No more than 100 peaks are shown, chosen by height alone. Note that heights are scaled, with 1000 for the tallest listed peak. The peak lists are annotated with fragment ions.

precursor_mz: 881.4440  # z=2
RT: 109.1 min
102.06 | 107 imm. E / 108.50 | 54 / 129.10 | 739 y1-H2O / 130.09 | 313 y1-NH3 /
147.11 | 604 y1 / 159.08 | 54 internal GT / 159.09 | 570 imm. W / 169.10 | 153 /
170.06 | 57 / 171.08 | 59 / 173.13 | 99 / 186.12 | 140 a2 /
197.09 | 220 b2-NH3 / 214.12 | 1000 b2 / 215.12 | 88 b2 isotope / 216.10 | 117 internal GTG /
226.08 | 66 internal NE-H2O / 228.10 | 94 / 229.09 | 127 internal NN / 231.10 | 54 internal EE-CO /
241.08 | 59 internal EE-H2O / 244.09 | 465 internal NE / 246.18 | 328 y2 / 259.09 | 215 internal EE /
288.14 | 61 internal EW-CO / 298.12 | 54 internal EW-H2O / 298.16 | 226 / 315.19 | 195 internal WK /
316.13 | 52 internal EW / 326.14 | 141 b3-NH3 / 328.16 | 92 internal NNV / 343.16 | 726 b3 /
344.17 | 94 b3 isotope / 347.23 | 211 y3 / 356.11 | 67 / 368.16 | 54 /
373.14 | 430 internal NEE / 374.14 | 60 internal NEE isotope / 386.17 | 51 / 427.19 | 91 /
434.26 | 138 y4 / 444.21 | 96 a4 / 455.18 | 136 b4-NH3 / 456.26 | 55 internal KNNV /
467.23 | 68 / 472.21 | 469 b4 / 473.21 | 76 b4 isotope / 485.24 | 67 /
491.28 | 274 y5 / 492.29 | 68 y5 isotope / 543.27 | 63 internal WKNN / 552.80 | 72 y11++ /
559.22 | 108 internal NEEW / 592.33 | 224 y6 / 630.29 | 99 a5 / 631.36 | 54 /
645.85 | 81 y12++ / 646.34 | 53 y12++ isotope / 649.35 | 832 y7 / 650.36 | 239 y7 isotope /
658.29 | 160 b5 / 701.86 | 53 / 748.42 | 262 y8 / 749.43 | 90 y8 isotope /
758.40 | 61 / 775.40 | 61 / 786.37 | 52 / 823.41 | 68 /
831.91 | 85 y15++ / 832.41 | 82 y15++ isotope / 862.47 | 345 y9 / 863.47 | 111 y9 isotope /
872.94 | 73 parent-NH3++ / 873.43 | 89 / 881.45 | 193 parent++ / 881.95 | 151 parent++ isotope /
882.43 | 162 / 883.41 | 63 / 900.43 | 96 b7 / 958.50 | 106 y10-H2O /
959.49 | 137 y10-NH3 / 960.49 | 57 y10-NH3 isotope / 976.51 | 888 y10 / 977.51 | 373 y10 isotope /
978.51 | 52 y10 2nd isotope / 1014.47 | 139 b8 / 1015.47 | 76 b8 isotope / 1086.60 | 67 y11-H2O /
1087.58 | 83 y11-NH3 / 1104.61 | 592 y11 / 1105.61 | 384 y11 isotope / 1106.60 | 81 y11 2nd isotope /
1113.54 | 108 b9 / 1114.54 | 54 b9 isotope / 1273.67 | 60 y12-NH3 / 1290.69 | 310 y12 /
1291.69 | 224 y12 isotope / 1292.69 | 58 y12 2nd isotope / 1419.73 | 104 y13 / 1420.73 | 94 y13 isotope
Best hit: VNEEWKNNVGTGSTVK
Certainty: very high, 99%
PTMs: none
Chemical formula: C75H120N22O27
Theoretical neutral mass: 1760.8693 Da
Bond coverage: 15 of 15
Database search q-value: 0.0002

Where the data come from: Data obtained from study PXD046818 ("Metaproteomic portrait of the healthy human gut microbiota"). Fecal samples from existing datasets; LC-MS/MS data-dependent label-free acquisition on Orbitrap instruments, no subcellular or offline peptide fractionation; preparation per original studies. Sample conditions: organism: human gut metagenome; material: feces; clinical group: healthy. Cleaved with trypsin. MS2 spectra: HCD, acquired on orbitrap.